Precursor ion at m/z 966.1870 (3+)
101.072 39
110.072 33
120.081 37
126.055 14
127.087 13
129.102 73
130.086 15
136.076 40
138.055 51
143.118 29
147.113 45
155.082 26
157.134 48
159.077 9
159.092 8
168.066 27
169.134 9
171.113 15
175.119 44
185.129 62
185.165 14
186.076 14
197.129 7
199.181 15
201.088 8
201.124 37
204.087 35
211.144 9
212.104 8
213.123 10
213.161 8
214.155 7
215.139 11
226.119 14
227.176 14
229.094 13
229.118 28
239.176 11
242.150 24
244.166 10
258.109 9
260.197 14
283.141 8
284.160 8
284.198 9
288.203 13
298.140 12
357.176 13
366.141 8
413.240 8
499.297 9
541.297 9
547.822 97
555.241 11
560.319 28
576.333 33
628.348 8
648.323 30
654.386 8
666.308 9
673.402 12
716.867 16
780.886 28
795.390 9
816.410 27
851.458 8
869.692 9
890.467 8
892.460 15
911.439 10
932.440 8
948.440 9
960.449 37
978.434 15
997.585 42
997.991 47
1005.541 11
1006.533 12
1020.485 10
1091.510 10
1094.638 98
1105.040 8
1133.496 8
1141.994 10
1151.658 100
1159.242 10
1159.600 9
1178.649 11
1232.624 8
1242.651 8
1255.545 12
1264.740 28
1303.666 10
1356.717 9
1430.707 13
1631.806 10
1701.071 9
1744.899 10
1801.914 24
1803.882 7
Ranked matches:
1. LAVEQLQSHPEAQEALGPPLNIHYLK as its M+1 isotope - probable, 90%
Share of listed intensity explained: 61%; Cleavages seen: 17 of 25; From protein: Cytochrome c oxidase assembly factor 1 homolog (COA1, Q9GZY4); Protein's organism: Homo sapiens; Order not fixed by the main ion series: L1-A2, Q7-H9, P10-E11, Q13-E14, P19-N21, H23-Y24
Peaks accounted for:
mz,ion
1151.658,y10
1094.638,y9
547.822,y9 2+
129.102,y1-H2O
185.129,b2
157.134,a2
147.113,y1
997.585,y8
136.076,imm Y
101.072,imm Q
201.124,internal VE-CO
576.333,y10 2+
110.072,imm H
143.118,internal AV-CO
1264.740,y11
560.319,y4
780.886,b14 2+
229.118,internal VE
816.410,b15 2+
155.082,internal GP
242.150,internal QL
1801.914,b17
130.086,y1-NH3
892.460,b17-H2O 2+
171.113,internal AV
260.197,y2
127.087,internal GP-CO
357.176,internal VEQ
1006.533,b9
298.140,internal PEA
673.402,y5
555.241,internal PEAQE
1303.666,b12
1631.806,b15
1744.899,b16
541.297,b5
211.144,internal PL
499.297,y8 2+
284.198,b3
258.109,internal EQ
654.386,b6
1232.624,b11
201.088,internal EA
413.240,b4
851.458,b8-H2O
214.155,internal QL-CO

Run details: Derived from Homo sapiens. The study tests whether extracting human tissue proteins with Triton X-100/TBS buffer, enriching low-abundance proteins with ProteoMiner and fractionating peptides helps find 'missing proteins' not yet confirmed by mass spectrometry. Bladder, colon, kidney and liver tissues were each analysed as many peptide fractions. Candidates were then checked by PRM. Recorded for this sample: material: kidney tissue; method: LC-MS/MS, Q Exactive HF. Digestion: trypsin. Frag. method: HCD.